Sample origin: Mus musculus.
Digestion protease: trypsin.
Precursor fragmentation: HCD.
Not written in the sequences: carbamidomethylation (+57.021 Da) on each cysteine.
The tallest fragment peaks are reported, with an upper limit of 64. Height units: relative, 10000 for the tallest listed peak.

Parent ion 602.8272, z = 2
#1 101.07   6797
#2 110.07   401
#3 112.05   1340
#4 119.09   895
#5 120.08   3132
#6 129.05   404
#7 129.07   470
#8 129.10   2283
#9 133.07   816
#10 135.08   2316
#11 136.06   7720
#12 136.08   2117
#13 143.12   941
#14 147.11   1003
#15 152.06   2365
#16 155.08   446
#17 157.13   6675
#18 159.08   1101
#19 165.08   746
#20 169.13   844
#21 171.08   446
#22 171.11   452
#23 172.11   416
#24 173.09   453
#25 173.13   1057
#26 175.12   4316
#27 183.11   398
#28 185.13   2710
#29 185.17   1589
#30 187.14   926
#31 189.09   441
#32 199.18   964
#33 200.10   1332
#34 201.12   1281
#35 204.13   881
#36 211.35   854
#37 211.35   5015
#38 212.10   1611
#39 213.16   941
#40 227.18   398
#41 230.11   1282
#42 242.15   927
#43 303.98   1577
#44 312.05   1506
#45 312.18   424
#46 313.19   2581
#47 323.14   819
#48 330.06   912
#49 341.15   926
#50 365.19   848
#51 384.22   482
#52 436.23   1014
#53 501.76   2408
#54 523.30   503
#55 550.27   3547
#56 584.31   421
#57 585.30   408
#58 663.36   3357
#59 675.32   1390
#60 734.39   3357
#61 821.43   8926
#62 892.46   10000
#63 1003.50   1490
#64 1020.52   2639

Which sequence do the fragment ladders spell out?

The precursor sits at m/z 602.8272 with charge 2+, so the neutral mass is 1203.640 Da.

y fragments, read from the C-terminus, starting with one water and one proton (19.018):
y1 175.12: +156.10 = R
y2 365.19: +190.07 = W(+3.99)
y3 436.23: +71.04 = A
y4 550.27: +114.04 = N
y5 663.36: +113.09 = L/I
y6 734.39: +71.03 = A
y7 821.43: +87.04 = S
y8 892.46: +71.03 = A
y9 1020.52: +128.06 = Q
Gap from the last y ion to MH+: 184.13 = tentatively A + L/I, order unknown

Series: b; read from: N-terminus; start: a proton (1.007):
b2 185.13: +184.12 = tentatively A + L/I, order unknown
b3 313.19: +128.06 = Q
b4 384.22: +71.03 = A

Partial sequence: <184.12>QASALNAW[+3.9949]R. L = Leu or Ile.

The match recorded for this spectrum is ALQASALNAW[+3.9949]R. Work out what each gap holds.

184.12 Da is AL, whose residues add up to 184.121.
Its calculated mass is 1203.636 Da, and the precursor gives 1203.640.

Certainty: 90%
Fragment matches:
101.07 imm. Q
157.13 a2
159.08 AS internal
172.11 QA-CO internal
175.12 y1
185.13 b2
200.10 QA internal
212.10 ASA-H2O internal
230.11 ASA internal
242.15 LQ internal
313.19 b3
365.19 y2
384.22 b4
436.23 y3
501.76 y9-H2O++
550.27 y4
663.36 y5
734.39 y6
821.43 y7
892.46 y8
1003.50 y9-NH3
1020.52 y9